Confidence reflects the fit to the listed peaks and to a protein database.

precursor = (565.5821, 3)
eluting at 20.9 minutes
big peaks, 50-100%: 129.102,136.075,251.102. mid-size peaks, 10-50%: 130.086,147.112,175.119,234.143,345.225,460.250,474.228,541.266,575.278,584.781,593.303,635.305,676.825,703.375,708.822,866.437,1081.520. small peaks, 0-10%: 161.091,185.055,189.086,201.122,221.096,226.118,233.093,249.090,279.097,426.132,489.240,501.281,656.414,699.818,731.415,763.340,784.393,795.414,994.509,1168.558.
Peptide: DYM[+15.9949]TSSQYKDDVAR, 99%
Modifications: oxidation on M3
Formula: C70H107N19O28S
Theoretical neutral mass: 1693.7254 Da
Matched intensity: 71%
From protein: (thale cress) hypothetical protein (AXX17_At1g03340, A0A178WEF3)
Residues: 83-96
Observed mass: 1693.724 Da
Annotated peaks:
| m/z | ion |
|---|---|
| 251.102 | a2 |
| 136.075 | Imm-Y |
| 635.305 | y11++ |
| 575.278 | y5 |
| 175.119 | y1 |
| 866.437 | y7 |
| 584.781 | y10++ |
| 703.375 | y6 |
| 676.825 | y12-CH4SO++ |
| 345.225 | y3 |
| 708.822 | y12++ |
| 1081.520 | y9 |
| 460.250 | y4 |
| 541.266 | y9++ |
| 279.097 | b2 |
| 161.091 | int. TS-CO |
| 1168.558 | y10 |
| 489.240 | y8-NH3++ |
| 189.086 | int. TS |
| 426.132 | b3 |
| 221.096 | int. M[+15.9949]T-CO |
| 699.818 | y12-H2O++ |
| 249.090 | int. M[+15.9949]T |

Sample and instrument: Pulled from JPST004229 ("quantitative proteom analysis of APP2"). Derived from Arabidopsis thaliana. Digestion of the proteins employed trypsin. Which instrument and fragmentation? Orbitrap Exploris 480 and HCD.